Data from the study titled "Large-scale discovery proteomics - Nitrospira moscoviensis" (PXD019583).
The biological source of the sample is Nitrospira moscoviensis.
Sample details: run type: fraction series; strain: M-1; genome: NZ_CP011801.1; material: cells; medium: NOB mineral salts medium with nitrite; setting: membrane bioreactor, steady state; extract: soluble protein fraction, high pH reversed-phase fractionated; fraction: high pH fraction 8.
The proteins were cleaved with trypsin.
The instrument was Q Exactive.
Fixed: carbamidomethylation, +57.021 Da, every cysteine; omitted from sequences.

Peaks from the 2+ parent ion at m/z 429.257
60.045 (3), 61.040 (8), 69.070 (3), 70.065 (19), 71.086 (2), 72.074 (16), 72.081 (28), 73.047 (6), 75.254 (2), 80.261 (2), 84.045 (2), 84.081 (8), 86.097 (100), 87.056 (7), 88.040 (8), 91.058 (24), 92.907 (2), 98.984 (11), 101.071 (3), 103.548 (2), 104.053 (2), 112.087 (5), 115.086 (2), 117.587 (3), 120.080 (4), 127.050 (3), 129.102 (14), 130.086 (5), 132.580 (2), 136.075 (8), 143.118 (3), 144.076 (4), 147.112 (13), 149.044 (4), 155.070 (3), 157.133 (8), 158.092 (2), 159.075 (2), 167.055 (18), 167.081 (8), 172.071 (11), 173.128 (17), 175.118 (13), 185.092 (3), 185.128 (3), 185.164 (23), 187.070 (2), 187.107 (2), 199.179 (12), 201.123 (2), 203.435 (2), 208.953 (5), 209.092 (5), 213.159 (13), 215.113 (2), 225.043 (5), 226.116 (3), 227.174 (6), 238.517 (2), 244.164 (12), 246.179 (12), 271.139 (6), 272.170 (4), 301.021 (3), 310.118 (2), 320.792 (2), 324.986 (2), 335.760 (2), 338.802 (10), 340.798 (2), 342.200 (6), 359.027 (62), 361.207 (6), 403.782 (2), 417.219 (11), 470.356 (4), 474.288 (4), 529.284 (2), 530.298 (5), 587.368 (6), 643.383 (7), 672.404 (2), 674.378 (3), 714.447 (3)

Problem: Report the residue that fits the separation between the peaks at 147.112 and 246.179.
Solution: Taking the difference yields 99.067, in agreement with valine (V), residue mass 99.068.

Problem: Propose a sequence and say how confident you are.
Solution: NGVLIDVK
Confidence: 99%

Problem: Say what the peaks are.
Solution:
  72.08 Imm-V
  84.08 Imm-K-NH3
  86.10 Imm-L/I
  87.06 a_1
  88.04 Imm-D
  129.10 y_1-H2O
  130.09 y_1-NH3
  144.08 a_2
  147.11 y_1
  172.07 b_2
  246.18 y_2
  271.14 b_3
  342.20 int LID
  361.21 y_3
  474.29 y_4
  587.37 y_5

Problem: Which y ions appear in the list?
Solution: y1, y2, y3, y4 and y5.

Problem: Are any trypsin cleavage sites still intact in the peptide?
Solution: None.

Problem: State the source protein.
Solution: UDP-glucose/GDP-mannose dehydrogenase family protein (NITMOv2_3370, A0A0K2GGL3), residues 407 to 414.

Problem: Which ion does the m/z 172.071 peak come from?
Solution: m/z 172.071 is due to b_2, that is, the first 2 residues (NG), charge 1+.